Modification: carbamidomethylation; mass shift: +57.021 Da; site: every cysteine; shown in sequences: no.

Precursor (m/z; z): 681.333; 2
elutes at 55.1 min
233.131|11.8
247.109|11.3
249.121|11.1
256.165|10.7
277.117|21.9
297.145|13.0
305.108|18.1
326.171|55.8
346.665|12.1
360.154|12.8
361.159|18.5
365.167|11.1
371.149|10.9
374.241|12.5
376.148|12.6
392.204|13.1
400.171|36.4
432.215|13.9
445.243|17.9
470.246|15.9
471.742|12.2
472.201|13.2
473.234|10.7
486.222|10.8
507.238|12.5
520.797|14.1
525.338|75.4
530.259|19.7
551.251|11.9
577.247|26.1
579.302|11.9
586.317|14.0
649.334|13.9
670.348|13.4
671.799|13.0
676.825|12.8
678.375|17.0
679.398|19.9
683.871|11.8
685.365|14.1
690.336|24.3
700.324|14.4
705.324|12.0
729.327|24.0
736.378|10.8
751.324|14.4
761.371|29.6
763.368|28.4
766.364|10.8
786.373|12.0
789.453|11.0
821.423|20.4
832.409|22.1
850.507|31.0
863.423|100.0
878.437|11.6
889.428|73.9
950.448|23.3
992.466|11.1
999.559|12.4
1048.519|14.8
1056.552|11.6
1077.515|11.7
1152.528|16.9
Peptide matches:
1. (+26.02)-LADFGAAICGANR (90%)
Calculated monoisotopic mass: 1360.6558 Da
Share of listed intensity explained: 23%
Backbone bonds with an ion: 6 of 12
Precursor neutral mass: 1360.651 Da
Peaks accounted for:
233.131|11.8 "unassigned"
247.109|11.3 "unassigned"
249.121|11.1 "unassigned"
256.165|10.7 "internal-AAI"
277.117|21.9 "unassigned"
297.145|13.0 "unassigned"
305.108|18.1 "unassigned"
326.171|55.8 "b3"
346.665|12.1 "unassigned"
360.154|12.8 "unassigned"
361.159|18.5 "unassigned"
365.167|11.1 "unassigned"
371.149|10.9 "unassigned"
374.241|12.5 "unassigned"
376.148|12.6 "unassigned"
392.204|13.1 "unassigned"
400.171|36.4 "unassigned"
432.215|13.9 "unassigned"
445.243|17.9 "a4"
470.246|15.9 "unassigned"
471.742|12.2 "unassigned"
472.201|13.2 "unassigned"
473.234|10.7 "b4"
486.222|10.8 "unassigned"
507.238|12.5 "unassigned"
520.797|14.1 "unassigned"
525.338|75.4 "unassigned"
530.259|19.7 "b5"
551.251|11.9 "unassigned"
577.247|26.1 "y5"
579.302|11.9 "unassigned"
586.317|14.0 "unassigned"
649.334|13.9 "unassigned"
670.348|13.4 "unassigned"
671.799|13.0 "unassigned"
676.825|12.8 "unassigned"
678.375|17.0 "unassigned"
679.398|19.9 "unassigned"
683.871|11.8 "unassigned"
685.365|14.1 "unassigned"
690.336|24.3 "y6"
700.324|14.4 "unassigned"
705.324|12.0 "unassigned"
729.327|24.0 "unassigned"
736.378|10.8 "unassigned"
751.324|14.4 "unassigned"
761.371|29.6 "y7"
763.368|28.4 "unassigned"
766.364|10.8 "unassigned"
786.373|12.0 "unassigned"
789.453|11.0 "unassigned"
821.423|20.4 "unassigned"
832.409|22.1 "y8"
850.507|31.0 "unassigned"
863.423|100.0 "unassigned"
878.437|11.6 "unassigned"
889.428|73.9 "y9"
950.448|23.3 "unassigned"
992.466|11.1 "unassigned"
999.559|12.4 "unassigned"
1048.519|14.8 "unassigned"
1056.552|11.6 "unassigned"
1077.515|11.7 "unassigned"
1152.528|16.9 "unassigned"

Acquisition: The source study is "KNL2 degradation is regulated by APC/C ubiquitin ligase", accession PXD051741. Sample origin: Arabidopsis thaliana. Sample conditions: extract: IgG bead affinity purification, in-gel tryptic digest. Proteins were cut into peptides with trypsin. Run on maXis.